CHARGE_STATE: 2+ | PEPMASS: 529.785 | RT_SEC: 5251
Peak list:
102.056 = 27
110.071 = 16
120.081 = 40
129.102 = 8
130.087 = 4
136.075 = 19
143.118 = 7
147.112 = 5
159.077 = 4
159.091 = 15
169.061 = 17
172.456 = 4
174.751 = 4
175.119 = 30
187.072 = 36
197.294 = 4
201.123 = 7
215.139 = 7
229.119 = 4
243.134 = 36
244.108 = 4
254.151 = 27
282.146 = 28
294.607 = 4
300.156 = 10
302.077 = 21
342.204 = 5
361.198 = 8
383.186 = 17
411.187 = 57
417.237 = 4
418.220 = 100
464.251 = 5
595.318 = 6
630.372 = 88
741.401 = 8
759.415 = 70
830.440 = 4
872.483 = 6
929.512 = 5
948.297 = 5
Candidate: EGLEVLGWR (firm, 99%)
Molecular formula: C48H75N13O14 | Intensity explained: 73% | Bonds covered: 7 of 8 | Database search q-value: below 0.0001 | Measured neutral mass: 1057.555 Da | Residues whose order the peaks leave open: V5-L6
Assigned peaks:
m/z 175.12: y1
m/z 361.20: y2
m/z 418.22: y3
m/z 630.37: y5
m/z 759.42: y6
m/z 929.51: y8
m/z 187.07: b2
m/z 300.16: b3
m/z 741.40: y6-H2O
m/z 169.06: b2-H2O
m/z 282.15: b3-H2O
m/z 411.19: b4-H2O
m/z 102.06: a1
m/z 159.08: a2
m/z 201.12: int. EV-CO
m/z 215.14: int. LE-CO
m/z 229.12: int. EV
m/z 243.13: int. LE
m/z 244.11: int. GW
m/z 342.20: int. LEV
m/z 159.09: imm W

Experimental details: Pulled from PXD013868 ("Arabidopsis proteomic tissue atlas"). Biological source: Arabidopsis thaliana. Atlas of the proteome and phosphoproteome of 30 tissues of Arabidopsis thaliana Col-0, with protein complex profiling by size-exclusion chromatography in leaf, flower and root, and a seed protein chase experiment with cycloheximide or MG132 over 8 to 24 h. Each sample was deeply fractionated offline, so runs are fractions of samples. Sample conditions: strain: Columbia-0; genotype: wild type. The proteins had been digested by trypsin. Spectra were recorded on Q Exactive HF using HCD fragmentation.